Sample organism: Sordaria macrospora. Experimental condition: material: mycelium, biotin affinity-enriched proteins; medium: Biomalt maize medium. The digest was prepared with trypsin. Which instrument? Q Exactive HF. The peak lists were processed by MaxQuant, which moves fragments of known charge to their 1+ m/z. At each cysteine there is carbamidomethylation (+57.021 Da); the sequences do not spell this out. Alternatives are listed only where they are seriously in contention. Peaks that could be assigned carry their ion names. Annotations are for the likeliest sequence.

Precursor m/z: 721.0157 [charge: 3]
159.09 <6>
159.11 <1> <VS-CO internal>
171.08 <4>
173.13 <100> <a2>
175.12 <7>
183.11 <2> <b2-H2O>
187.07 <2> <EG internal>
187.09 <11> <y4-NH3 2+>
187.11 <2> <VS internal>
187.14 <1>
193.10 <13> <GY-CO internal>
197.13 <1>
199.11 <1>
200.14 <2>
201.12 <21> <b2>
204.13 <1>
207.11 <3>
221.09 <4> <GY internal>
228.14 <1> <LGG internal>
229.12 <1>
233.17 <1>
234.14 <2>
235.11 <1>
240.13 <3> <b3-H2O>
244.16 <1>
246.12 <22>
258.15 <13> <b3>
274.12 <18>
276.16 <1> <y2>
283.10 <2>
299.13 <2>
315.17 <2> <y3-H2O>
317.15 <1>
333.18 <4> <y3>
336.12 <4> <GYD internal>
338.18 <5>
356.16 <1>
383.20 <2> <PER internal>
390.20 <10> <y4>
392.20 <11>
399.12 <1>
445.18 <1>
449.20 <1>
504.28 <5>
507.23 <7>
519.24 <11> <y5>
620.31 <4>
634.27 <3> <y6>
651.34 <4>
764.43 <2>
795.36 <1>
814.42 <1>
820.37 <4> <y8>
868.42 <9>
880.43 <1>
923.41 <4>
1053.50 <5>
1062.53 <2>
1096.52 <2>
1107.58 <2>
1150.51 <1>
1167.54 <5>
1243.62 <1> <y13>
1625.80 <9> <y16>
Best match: SLGYDPERPLGGVSVDEGGEK [very strong]
Modified residues: none; Monoisotopic mass: 2160.0335 Da; Precursor error: -3.8 ppm; Matched intensity: 59%; Backbone bonds with an ion: 10 of 20; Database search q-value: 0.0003; From protein: Tr-type G domain-containing protein (SMACR_07872, A0A8S8ZCQ3); Measured neutral mass: 2160.025 Da; Stretches of unproven order: S1-L2, Y4-D5, P6-R8, P9-V13, S14-V15, E20-K21